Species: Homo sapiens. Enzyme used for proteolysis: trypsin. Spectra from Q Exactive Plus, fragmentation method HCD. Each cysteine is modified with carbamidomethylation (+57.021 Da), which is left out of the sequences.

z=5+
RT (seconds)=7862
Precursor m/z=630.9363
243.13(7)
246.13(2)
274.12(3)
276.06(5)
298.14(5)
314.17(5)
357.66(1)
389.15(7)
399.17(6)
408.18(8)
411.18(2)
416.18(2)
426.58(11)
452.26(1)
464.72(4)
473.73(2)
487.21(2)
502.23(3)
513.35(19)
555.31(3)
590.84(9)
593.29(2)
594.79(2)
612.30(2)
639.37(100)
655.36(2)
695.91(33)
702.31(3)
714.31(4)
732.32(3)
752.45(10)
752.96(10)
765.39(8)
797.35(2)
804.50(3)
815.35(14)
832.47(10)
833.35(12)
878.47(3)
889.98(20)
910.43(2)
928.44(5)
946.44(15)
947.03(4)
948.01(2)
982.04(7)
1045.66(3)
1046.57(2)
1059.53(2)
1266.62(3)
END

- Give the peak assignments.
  {"639.37": "y11^2", "695.91": "y12^2", "889.98": "y15^2", "513.35": "y4", "946.44": "b10", "815.35": "b9-H2O", "426.58": "y11^3", "752.96": "y13^2 isotope", "832.47": "y14^2", "752.45": "y13^2", "590.84": "y10^2", "408.18": "b9-H2O^2", "243.13": "int. LE", "389.15": "int. LDC", "982.04": "y17^2", "314.17": "int. LEA", "276.06": "int. DC", "928.44": "b10-H2O", "464.72": "b10-H2O^2", "714.31": "b8-H2O", "274.12": "int. CI", "732.32": "b8", "555.31": "y14^3", "502.23": "int. LDCI", "1046.57": "y18^2", "416.18": "b4", "1059.53": "b11", "487.21": "b5", "473.73": "b10^2", "246.13": "int. CI-CO", "594.79": "b12^2", "452.26": "int. PPTR", "357.66": "b8-H2O^2"}

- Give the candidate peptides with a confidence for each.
  KDGN[+0.9840]ASGTTLLEALDCILPPTRPTDKPLR 95%

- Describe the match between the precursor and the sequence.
  The calculated m/z is 630.9351, so the error is +1.9 ppm.

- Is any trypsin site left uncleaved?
  Yes; the enzyme missed 1, after K1.

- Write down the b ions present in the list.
  b4, b5, b8, b10, b11 and b12.

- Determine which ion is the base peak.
  The signal at m/z 639.37 is annotated y11^2: the last 11 residues (PPTRPTDKPLR), charge 2+.